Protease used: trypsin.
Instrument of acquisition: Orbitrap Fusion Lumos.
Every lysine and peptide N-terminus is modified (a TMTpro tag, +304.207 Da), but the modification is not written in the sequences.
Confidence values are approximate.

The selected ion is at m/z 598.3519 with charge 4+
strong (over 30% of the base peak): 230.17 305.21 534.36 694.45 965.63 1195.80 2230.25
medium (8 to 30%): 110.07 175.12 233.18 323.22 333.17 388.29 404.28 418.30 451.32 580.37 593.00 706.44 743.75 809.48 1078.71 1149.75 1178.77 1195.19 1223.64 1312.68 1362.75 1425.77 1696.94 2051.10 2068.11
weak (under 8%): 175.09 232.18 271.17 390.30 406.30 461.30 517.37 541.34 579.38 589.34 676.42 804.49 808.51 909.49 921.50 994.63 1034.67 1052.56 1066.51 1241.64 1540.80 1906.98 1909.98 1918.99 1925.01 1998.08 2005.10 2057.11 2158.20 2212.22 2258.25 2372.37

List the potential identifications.
IKDIAW[+15.9949]TEDSKR [90%]

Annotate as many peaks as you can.
y1 = 175.12 | y3 = 694.45 | y4 = 809.48 | y7 = 1241.64 | y8 = 1312.68 | y9 = 1425.77 | y10 = 1540.80 | b1 = 418.30 | b3 = 965.63 | b4 = 1078.71 | b5 = 1149.75 | b6++ = 676.42 | b9 = 1696.94 | y5-NH3 = 921.50 | y7-H2O = 1223.64 | a1 = 390.30 | intact tag = 305.21